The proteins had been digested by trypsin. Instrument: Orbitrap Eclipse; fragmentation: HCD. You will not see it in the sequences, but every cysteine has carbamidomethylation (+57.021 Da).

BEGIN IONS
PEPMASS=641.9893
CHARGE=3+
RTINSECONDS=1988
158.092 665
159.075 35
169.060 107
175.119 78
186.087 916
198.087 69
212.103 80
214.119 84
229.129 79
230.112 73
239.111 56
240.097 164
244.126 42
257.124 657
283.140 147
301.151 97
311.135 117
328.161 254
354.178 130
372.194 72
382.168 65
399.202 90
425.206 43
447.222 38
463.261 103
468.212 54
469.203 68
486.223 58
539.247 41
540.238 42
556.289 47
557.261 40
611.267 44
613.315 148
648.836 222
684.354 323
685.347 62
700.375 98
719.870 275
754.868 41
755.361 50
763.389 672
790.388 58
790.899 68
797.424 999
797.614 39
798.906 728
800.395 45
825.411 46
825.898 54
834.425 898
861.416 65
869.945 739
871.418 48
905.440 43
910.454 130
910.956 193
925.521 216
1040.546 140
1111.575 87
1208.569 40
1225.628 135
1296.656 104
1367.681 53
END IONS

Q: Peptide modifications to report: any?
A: No, nothing to report.

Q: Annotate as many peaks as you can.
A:
158.092 → a2
159.075 → AS internal
169.060 → b2-NH3
175.119 → y1
186.087 → b2
212.103 → AAS-H2O internal
214.119 → VN internal
229.129 → a3
230.112 → AAS internal
239.111 → b3-H2O
240.097 → b3-NH3
257.124 → b3
301.151 → AAAS internal
311.135 → b4-NH3
328.161 → b4
382.168 → b5-NH3
399.202 → b5
463.261 → y9²⁺
469.203 → b6-NH3
540.238 → b7-NH3
556.289 → y11²⁺
557.261 → b7
613.315 → y12²⁺
648.836 → y13²⁺
684.354 → y14²⁺
700.375 → y7
719.870 → y15²⁺
754.868 → y16-NH3²⁺
763.389 → y16²⁺
790.388 → y17-NH3²⁺
797.424 → y8
798.906 → y17²⁺
825.411 → y18-H2O²⁺
834.425 → y18²⁺
869.945 → y19²⁺
925.521 → y9
1040.546 → y10
1111.575 → y11
1225.628 → y12
1296.656 → y13

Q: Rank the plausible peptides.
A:
- NAAAASAAANADKPGPVNGTR (99%)

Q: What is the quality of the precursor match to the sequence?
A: The theoretical value, m/z 641.9926, yields a relative error of -5.1 ppm.

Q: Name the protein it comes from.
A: Large ribosomal subunit protein mL53 (I79_019604, G3I7V5), residues 107 to 127 (other genes whose proteins hold it: 1).

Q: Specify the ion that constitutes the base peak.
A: What appears at m/z 797.424 is y8, namely the last 8 residues (PGPVNGTR), charge 1+.

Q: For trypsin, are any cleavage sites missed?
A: Zero missed sites.